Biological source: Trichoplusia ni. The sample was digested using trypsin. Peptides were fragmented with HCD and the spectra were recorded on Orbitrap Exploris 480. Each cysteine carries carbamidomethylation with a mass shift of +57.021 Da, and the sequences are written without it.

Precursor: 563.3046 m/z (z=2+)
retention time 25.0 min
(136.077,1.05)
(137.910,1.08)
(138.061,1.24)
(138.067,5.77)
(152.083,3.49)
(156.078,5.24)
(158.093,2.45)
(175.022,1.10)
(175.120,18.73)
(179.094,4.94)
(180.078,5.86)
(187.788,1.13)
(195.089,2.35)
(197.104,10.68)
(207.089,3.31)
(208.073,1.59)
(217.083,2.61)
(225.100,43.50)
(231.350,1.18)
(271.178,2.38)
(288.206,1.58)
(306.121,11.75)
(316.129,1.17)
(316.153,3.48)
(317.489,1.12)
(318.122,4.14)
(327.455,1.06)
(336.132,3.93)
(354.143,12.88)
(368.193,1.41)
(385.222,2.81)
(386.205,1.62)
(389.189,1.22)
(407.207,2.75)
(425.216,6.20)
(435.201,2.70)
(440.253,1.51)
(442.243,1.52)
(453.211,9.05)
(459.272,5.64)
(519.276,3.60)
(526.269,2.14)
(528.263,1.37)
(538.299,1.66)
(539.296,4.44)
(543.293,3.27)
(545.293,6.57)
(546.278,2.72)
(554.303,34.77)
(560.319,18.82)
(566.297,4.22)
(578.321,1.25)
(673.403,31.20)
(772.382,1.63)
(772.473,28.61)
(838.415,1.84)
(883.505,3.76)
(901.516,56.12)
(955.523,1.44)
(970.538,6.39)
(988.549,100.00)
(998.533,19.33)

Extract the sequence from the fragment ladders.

The precursor, m/z 563.3046 with charge state 2+, has neutral mass 1124.595 Da.

The y series is read from the C-terminus and starts from water plus a proton (19.018):
y1 175.120: +156.102 = R
y2 288.206: +113.086 = L/I
y4 459.272: +171.066 = a gap that could be G + N
y5 560.319: +101.047 = T
y6 673.403: +113.084 = L/I
y7 772.473: +99.070 = V
y8 901.516: +129.043 = E
y9 988.549: +87.033 = S
End of the y ladder to MH+: 137.05 = H

b ions read from the N-terminal end; the starting point is a proton (1.007):
b2 225.100: +224.093 = a gap that could be H + S
b3 354.143: +129.043 = E
b4 453.211: +99.068 = V
b5 566.297: +113.086 = L/I
b? 838.415: +272.118 = a gap, left open
MH+ less water exceeds the last b ion by 269.18, corresponding to a gap that could be L/I + R

Putting the steps together: HSEVLT[171.066]LR. This is not a full sequence. I and L are not distinguished.

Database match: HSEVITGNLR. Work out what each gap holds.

171.066: GN, 171.064 by calculation
Peptide mass: 1124.594 Da (calculated).

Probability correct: 0.99
Fragment annotation: y1-NH3 at 158.093, y1 at 175.120, a2 at 197.104, b2-H2O at 207.089, internal SE at 217.083, b2 at 225.100, y2-NH3 at 271.178, y2 at 288.206, internal SEV at 316.153, b3-H2O at 336.132, b3 at 354.143, y3-NH3 at 385.222, internal ITGN at 386.205, a4 at 425.216, b4-H2O at 435.201, y4-NH3 at 442.243, b4 at 453.211, y4 at 459.272, a5 at 538.299, y5-NH3 at 543.293, prec-H2O 2+ at 554.303, y5 at 560.319, b5 at 566.297, y6 at 673.403, y7 at 772.473, b8 at 838.415, y8-H2O at 883.505, y8 at 901.516, y9-H2O at 970.538, y9 at 988.549